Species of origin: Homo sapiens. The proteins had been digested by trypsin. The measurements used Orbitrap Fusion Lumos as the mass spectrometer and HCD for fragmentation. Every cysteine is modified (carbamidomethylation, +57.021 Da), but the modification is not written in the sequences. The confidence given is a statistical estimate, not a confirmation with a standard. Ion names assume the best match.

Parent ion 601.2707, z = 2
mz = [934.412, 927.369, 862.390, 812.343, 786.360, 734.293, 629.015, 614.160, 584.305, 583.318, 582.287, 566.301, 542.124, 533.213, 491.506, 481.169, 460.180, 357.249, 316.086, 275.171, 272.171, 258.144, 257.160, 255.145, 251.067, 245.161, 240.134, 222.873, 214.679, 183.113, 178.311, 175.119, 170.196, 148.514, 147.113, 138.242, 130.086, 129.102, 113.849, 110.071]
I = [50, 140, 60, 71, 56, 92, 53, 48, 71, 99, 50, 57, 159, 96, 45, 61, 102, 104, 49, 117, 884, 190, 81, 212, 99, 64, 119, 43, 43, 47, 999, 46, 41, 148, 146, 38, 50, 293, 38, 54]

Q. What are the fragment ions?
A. 129.102 = y1-H2O | 130.086 = y1-NH3 | 147.113 = y1 | 183.113 = a2 | 257.160 = y2-H2O | 258.144 = y2-NH3 | 275.171 = y2 | 582.287 = b5 | 734.293 = y6 | 812.343 = b7 | 862.390 = y7 | 927.369 = b8

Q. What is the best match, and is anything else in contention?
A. (pyro)-QVEKNDDDQK (confidence 99%)